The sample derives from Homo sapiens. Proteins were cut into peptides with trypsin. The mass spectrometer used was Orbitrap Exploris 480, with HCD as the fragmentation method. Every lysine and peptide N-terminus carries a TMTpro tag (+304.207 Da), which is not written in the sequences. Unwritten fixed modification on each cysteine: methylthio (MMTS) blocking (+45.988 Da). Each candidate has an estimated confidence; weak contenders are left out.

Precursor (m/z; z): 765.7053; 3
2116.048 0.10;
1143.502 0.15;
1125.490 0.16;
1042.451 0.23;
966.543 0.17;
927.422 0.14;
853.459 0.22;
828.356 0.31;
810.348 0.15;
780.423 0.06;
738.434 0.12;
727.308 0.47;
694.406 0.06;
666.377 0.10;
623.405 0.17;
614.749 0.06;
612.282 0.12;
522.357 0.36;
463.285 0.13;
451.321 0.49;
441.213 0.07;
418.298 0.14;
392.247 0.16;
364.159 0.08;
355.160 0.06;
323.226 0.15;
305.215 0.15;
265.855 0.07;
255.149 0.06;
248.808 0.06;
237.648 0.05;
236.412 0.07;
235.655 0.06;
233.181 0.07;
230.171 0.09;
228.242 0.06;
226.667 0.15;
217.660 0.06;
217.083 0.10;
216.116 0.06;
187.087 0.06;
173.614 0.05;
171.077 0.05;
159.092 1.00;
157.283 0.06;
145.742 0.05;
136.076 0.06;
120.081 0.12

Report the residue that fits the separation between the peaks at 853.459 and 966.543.
Subtraction gives 113.084, which matches the residue mass of leucine or isoleucine (L/I) (113.084).

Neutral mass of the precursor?
Neutral mass: 2294.094 Da; formula: (m/z − 1.00728) × 3.

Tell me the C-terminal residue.
Lysine (K)

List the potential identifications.
SACDTVDTWLDDTAK
How sure: 0.99
Alternative assignments: nothing close

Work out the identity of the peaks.
451.321,y(1)
522.357,y(2)
623.405,y(3)
738.434,y(4)
853.459,y(5)
966.543,y(6)
392.247,b(1)
463.285,b(2)
612.282,b(3)
727.308,b(4)
828.356,b(5)
927.422,b(6)
1042.451,b(7)
1143.502,b(8)
810.348,b(5)-H2O
1125.490,b(8)-H2O
217.083,internal-DT
159.092,imm W
305.215,whole tag